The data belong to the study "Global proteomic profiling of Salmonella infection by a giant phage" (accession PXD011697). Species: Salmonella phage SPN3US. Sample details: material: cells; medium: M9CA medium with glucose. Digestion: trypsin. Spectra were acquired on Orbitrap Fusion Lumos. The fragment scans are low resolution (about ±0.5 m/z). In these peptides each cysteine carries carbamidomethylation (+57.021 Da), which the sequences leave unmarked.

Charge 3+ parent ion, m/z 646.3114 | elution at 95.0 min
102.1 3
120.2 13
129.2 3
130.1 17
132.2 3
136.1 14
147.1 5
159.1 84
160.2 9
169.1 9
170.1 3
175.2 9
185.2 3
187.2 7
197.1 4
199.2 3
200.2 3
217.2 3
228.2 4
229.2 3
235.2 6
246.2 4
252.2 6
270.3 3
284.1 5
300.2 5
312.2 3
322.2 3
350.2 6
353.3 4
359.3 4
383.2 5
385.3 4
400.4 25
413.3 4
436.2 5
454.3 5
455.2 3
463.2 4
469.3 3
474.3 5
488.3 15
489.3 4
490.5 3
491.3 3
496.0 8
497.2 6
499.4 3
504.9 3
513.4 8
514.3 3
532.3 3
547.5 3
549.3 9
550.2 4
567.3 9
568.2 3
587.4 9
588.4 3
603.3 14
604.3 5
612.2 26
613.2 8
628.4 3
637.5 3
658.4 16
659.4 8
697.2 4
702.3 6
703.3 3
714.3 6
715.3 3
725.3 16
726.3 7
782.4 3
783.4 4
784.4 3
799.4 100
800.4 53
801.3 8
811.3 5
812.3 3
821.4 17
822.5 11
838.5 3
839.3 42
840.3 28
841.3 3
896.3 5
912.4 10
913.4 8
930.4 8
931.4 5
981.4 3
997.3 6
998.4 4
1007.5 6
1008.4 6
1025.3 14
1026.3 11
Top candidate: unknown
Precursor neutral mass: 1935.912 Da